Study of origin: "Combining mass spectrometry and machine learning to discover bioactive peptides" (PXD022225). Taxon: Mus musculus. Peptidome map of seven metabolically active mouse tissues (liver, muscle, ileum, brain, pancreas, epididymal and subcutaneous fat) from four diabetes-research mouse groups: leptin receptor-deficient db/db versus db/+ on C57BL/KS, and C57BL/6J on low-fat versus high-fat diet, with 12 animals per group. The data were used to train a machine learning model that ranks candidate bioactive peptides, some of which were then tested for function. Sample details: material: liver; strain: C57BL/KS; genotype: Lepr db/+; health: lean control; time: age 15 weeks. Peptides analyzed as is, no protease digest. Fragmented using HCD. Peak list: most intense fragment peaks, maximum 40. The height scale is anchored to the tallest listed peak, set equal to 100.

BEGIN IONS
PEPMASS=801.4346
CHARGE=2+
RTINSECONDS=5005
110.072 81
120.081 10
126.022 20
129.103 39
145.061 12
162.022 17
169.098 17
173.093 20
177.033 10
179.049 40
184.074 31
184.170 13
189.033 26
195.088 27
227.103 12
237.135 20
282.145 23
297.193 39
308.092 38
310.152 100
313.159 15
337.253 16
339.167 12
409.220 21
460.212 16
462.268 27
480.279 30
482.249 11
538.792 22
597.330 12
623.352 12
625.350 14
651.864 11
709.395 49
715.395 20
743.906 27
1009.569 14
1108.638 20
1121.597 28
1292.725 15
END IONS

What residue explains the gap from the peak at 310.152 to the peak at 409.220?
A difference of 99.068 is observed; it matches valine (V), residue mass 99.068.

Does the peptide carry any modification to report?
Yes, it has acetylation on the N-terminus.

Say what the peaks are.
173.093 [y2 +GP] | 310.152 [y3 +H] | 409.220 [y4 +V] | 1121.597 [y11] | 625.350 [y12(2+) +K] | 709.395 [y14(2+) +PA] | 282.145 [b3 +[Acetyl]-AAP] | 597.330 [b12(2+)] | 1292.725 [b13 +V] | 715.395 [b14(2+) +H] | 743.906 [b15(2+) +G] | 651.864 [y13-18(2+)] | 482.249 [b10-18(2+)] | 538.792 [b11-18(2+)] | 169.098 [internal-AP] | 195.088 [internal-HG] | 237.135 [internal-VH] | 297.193 [internal-PAK] | 110.072 [H immonium]

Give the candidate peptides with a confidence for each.
[Acetyl]-AAPAKGENLSLVVHGP
Estimated confidence: 0.99

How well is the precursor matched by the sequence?
Theoretical m/z 801.4359; mass error -1.7 ppm.